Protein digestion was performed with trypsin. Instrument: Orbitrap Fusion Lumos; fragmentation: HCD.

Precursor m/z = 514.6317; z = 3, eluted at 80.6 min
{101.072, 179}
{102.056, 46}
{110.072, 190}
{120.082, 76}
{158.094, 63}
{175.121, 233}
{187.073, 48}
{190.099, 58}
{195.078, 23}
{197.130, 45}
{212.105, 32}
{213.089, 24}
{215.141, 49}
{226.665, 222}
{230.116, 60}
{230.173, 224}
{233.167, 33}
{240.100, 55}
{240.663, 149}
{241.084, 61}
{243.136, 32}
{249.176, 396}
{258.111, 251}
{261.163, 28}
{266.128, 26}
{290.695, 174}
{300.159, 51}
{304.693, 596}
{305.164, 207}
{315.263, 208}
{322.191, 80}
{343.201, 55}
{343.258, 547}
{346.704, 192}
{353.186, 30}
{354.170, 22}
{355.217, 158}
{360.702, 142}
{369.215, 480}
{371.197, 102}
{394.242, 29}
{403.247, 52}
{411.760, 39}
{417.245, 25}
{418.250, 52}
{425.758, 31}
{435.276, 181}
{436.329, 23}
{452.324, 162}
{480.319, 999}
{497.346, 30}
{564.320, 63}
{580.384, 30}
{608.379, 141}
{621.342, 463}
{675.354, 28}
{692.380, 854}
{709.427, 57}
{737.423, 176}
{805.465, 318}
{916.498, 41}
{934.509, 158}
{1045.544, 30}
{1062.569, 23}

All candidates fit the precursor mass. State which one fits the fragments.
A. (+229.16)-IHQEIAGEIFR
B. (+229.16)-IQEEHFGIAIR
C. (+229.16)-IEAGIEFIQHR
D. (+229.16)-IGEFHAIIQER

A

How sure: 99%
Peak labels: 101.072 = Imm-Q | 102.056 = Imm-E | 110.072 = Imm-H | 120.082 = Imm-F | 158.094 = y1-NH3 | 175.121 = y1 | 187.073 = GE internal | 215.141 = EI-CO internal | 230.116 = QE-CO internal | 230.173 = intact tag | 233.167 = IF-CO internal | 240.100 = QE-H2O internal | 240.663 = b2(2+) | 243.136 = EI internal | 258.111 = QE internal | 261.163 = IF internal | 266.128 = HQ internal | 300.159 = GEI internal | 304.693 = b3(2+) | 305.164 = y2-NH3 | 315.263 = a1 | 322.191 = y2 | 343.258 = b1 | 353.186 = QEI-H2O internal | 360.702 = b4-NH3(2+) | 369.215 = b4(2+) | 371.197 = QEI internal | 417.245 = b5-NH3(2+) | 418.250 = y3-NH3 | 425.758 = b5(2+) | 435.276 = y3 | 452.324 = a2 | 480.319 = b2 | 564.320 = y4 | 580.384 = a3 | 608.379 = b3 | 621.342 = y5 | 675.354 = y6-NH3 | 692.380 = y6 | 709.427 = a4 | 737.423 = b4 | 805.465 = y7 | 916.498 = y8-H2O | 934.509 = y8 | 1045.544 = y9-NH3 | 1062.569 = y9